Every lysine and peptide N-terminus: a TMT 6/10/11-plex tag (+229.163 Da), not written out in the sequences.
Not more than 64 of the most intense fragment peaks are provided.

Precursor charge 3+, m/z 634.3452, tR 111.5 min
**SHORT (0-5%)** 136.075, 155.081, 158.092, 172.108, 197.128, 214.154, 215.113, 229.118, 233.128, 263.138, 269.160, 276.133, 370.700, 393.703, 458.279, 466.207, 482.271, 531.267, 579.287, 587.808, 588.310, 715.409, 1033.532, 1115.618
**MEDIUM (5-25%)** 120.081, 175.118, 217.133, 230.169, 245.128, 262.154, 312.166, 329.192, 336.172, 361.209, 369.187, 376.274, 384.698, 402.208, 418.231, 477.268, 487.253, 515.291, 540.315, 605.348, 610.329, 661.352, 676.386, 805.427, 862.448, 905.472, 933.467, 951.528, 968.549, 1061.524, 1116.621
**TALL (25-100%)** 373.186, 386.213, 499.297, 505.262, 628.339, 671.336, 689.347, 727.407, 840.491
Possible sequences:
1) MGSPSPFQLVELGPGR - 0.99
Mods: only the fixed ones; Calculated monoisotopic mass: 1900.0080 Da; Precursor error: +3.1 ppm; Intensity explained: 83%; Protein's organism: Drosophila melanogaster; Measured neutral mass: 1900.014 Da; Order not shown by the fragments: P4-S5, P14-G15
Peak assignments:
mz,ion
175.118,y1
329.192,y3
386.213,y4
499.297,y5
628.339,y6
727.407,y7
840.491,y8
968.549,y9
1115.618,y10
361.209,b1
418.231,b2
505.262,b3
689.347,b5
933.467,b7
1061.524,b8
158.092,y1-NH3
215.113,y2-NH3
312.166,y3-NH3
369.187,y4-NH3
482.271,y5-NH3
610.329,y6-H2O
951.528,y9-NH3
487.253,b3-H2O
671.336,b5-H2O
477.268,a3
661.352,a5
905.472,a7
1033.532,a8
155.081,int(GP)
217.133,int(PF-CO)
229.118,int(VE)
245.128,int(PF)
276.133,int(FQ)
373.186,int(PFQ)
120.081,imm(F)
230.169,intact tag

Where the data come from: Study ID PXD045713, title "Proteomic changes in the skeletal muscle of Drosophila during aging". The sample under study is from Drosophila melanogaster. Sample details: run type: fraction series; strain: w1118; material: thorax (skeletal muscle), male; mixed conditions: age 1 week and 8 weeks; fraction: 4. The digest was prepared with trypsin. These are HCD spectra acquired on Orbitrap Fusion.